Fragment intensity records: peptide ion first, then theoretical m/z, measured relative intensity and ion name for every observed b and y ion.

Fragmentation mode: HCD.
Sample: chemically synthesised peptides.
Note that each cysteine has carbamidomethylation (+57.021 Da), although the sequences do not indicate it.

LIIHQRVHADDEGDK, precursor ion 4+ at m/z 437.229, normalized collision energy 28
mz 147.1128 abund 10 "y1"
mz 227.1754 abund 8 "b2"
mz 262.1397 abund 2 "y2"
mz 319.1612 abund 5 "y3"
mz 448.2038 abund 5 "y4"
mz 469.5518 abund 41 "y12+++"
mz 499.3063 abund 3 "b8++"
mz 507.2465 abund 100 "y13+++"
mz 544.9412 abund 42 "y14+++"
mz 563.2308 abund 2 "y5"
mz 635.2946 abund 22 "y11++"
mz 678.2577 abund 2 "y6"
mz 703.8240 abund 16 "y12++"
mz 749.2948 abund 3 "y7"

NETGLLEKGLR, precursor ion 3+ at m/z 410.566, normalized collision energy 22
mz 175.1190 abund 1 "y1"
mz 237.1634 abund 3 "y4++"
mz 244.0928 abund 14 "b2"
mz 301.6847 abund 6 "y5++"
mz 345.2245 abund 6 "y3"
mz 358.2267 abund 22 "y6++"
mz 414.7687 abund 5 "y7++"
mz 443.2794 abund 44 "y8++"
mz 473.3195 abund 3 "y4"
mz 493.8033 abund 100 "y9++"
mz 528.2902 abund 1 "b10++"
mz 558.3246 abund 18 "y10++"
mz 602.3621 abund 5 "y5"
mz 715.4461 abund 3 "y6"

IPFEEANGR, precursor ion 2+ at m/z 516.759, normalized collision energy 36
mz 175.1190 abund 5 "y1"
mz 211.1441 abund 8 "b2"
mz 232.1404 abund 3 "y2"
mz 346.1833 abund 6 "y3"
mz 358.2125 abund 1 "b3"
mz 411.6907 abund 2 "y7++"
mz 417.2205 abund 23 "y4"
mz 460.2170 abund 37 "y8++"
mz 487.2551 abund 1 "b4"
mz 546.2631 abund 39 "y5"
mz 675.3057 abund 88 "y6"
mz 822.3741 abund 100 "y7"
mz 919.4268 abund 29 "y8"

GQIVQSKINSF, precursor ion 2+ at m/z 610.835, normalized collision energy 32
mz 166.0863 abund 8 "y1"
mz 186.0873 abund 100 "b2"
mz 253.1183 abund 10 "y2"
mz 299.1714 abund 38 "b3"
mz 367.1612 abund 2 "y3"
mz 398.2398 abund 6 "b4"
mz 412.2191 abund 1 "y7++"
mz 461.7533 abund 1 "y8++"
mz 480.2453 abund 1 "y4"
mz 526.2984 abund 2 "b5"
mz 608.3402 abund 8 "y5"
mz 613.3304 abund 2 "b6"
mz 695.3723 abund 21 "y6"
mz 741.4254 abund 1 "b7"
mz 823.4308 abund 19 "y7"
mz 854.5094 abund 4 "b8"
mz 922.4993 abund 22 "y8"
mz 968.5524 abund 3 "b9"
mz 1035.5834 abund 7 "y9"
mz 1055.5844 abund 1 "b10"

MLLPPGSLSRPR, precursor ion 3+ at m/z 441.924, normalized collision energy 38
mz 175.1190 abund 5 "y1"
mz 245.1318 abund 22 "b2"
mz 258.1561 abund 1 "y4++"
mz 272.1717 abund 6 "y2"
mz 314.6981 abund 1 "y5++"
mz 358.2141 abund 4 "y6++"
mz 358.2159 abund 4 "b3"
mz 386.7249 abund 6 "y7++"
mz 428.2728 abund 1 "y3"
mz 435.2512 abund 100 "y8++"
mz 455.2686 abund 1 "b4"
mz 483.7776 abund 49 "y9++"
mz 515.3049 abund 2 "y4"
mz 540.3196 abund 5 "y10++"
mz 596.8617 abund 1 "y11++"
mz 628.3889 abund 2 "y5"
mz 696.3749 abund 1 "b7"
mz 715.4210 abund 2 "y6"
mz 772.4424 abund 7 "y7"
mz 809.4590 abund 3 "b8"
mz 869.4952 abund 18 "y8"
mz 966.5479 abund 1 "y9"

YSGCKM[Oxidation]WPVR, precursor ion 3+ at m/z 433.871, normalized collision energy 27
mz 175.1190 abund 9 "y1"
mz 186.1237 abund 3 "y3++"
mz 251.1026 abund 10 "b2"
mz 274.1874 abund 3 "y2"
mz 279.1634 abund 1 "y4++"
mz 298.6285 abund 1 "b5++"
mz 352.6811 abund 1 "y5++"
mz 371.2401 abund 44 "y3"
mz 372.1462 abund 1 "b6++"
mz 416.7285 abund 7 "y6++"
mz 465.1859 abund 1 "b7++"
mz 468.1548 abund 1 "b4"
mz 496.7439 abund 9 "y7++"
mz 513.7122 abund 1 "b8++"
mz 525.2546 abund 50 "y8++"
mz 557.3195 abund 20 "y4"
mz 568.7706 abund 100 "y9++"
mz 596.2497 abund 2 "b5"
mz 704.3549 abund 10 "y5"
mz 743.2851 abund 2 "b6"
mz 832.4498 abund 5 "y6"
mz 929.3644 abund 1 "b7"
mz 992.4805 abund 1 "y7"

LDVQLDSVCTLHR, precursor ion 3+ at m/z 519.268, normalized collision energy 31
mz 175.1190 abund 50 "y1"
mz 229.1183 abund 96 "b2"
mz 312.1779 abund 31 "y2"
mz 328.1867 abund 12 "b3"
mz 343.6738 abund 12 "y5++"
mz 393.2080 abund 10 "y6++"
mz 425.2619 abund 16 "y3"
mz 436.7240 abund 28 "y7++"
mz 456.2453 abund 26 "b4"
mz 494.2375 abund 34 "y8++"
mz 526.3096 abund 38 "y4"
mz 550.7795 abund 83 "y9++"
mz 614.8088 abund 51 "y10++"
mz 664.3430 abund 56 "y11++"
mz 686.3403 abund 100 "y5"
mz 721.8564 abund 36 "y12++"
mz 785.4087 abund 18 "y6"
mz 872.4407 abund 45 "y7"
mz 987.4677 abund 51 "y8"
mz 1100.5518 abund 39 "y9"

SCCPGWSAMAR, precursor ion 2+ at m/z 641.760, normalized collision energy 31
mz 175.1190 abund 9 "y1"
mz 246.1561 abund 2 "y2"
mz 248.0699 abund 23 "b2"
mz 377.1966 abund 2 "y3"
mz 408.1006 abund 10 "b3"
mz 438.2133 abund 8 "y8++"
mz 448.2337 abund 5 "y4"
mz 518.2286 abund 12 "y9++"
mz 535.2657 abund 20 "y5"
mz 721.3450 abund 7 "y6"
mz 778.3665 abund 11 "y7"
mz 875.4193 abund 100 "y8"
mz 1035.4498 abund 28 "y9"